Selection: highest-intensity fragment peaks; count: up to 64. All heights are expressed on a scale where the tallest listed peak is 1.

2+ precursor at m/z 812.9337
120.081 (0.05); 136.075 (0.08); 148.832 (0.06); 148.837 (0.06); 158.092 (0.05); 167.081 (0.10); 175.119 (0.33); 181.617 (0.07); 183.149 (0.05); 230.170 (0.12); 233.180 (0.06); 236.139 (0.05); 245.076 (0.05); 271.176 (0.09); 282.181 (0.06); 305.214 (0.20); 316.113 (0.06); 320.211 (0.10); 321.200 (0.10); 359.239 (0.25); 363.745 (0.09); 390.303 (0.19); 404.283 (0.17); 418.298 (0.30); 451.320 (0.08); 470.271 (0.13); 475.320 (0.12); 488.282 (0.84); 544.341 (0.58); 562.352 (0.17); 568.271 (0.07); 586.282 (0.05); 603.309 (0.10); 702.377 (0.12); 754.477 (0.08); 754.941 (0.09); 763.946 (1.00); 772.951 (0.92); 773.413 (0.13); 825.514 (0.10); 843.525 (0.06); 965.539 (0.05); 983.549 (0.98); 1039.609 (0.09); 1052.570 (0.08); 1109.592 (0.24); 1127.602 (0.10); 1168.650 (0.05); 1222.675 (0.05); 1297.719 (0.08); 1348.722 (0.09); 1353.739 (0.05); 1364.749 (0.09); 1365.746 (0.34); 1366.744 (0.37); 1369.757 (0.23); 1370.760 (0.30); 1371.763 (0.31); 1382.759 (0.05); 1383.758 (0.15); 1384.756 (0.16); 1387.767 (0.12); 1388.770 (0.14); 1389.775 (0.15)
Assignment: [+304.2071]-LGS[+79.9663]PLAVDEALR
Confidence: 0.99
Runners-up: none close
Modified residues: a TMTpro tag on the N-terminus and phosphorylation on S3
Monoisotopic mass: 1623.8558 Da
Precursor mass error: -1.8 ppm
Explained intensity: 54%
Bond coverage: 9 of 11
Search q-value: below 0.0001
Stretches of unproven order: P4-L5, A10-L11
Fragment assignments:
mz,ion
158.092,y1-NH3
175.119,y1
245.076,internal-DE
271.176,y2-NH3
282.181,internal-PLA
305.214,tag ion
316.113,internal-DEA
359.239,y3
390.303,a1
418.298,b1
470.271,y4-H2O
475.320,b2
488.282,y4
544.341,b3-H3PO4
586.282,y5-NH3
603.309,y5
702.377,y6
754.477,b5-H3PO4
763.946,prec-H3PO4^2+
773.413,y7
825.514,b6-H3PO4
965.539,y9-H2O
983.549,y9
1039.609,b8-H3PO4
1052.570,y10-H3PO4
1109.592,y11-H3PO4
1168.650,b9-H3PO4

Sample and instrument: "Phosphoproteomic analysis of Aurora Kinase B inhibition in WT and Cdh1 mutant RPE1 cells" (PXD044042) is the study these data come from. Organism(s): Homo sapiens. Sample conditions: strain: RPE1; material: cells; tmt mix: wild type and Cdh1 mutant, barasertib and untreated. Proteins were subjected to digestion with trypsin. MS/MS on Orbitrap Eclipse, fragmentation by HCD.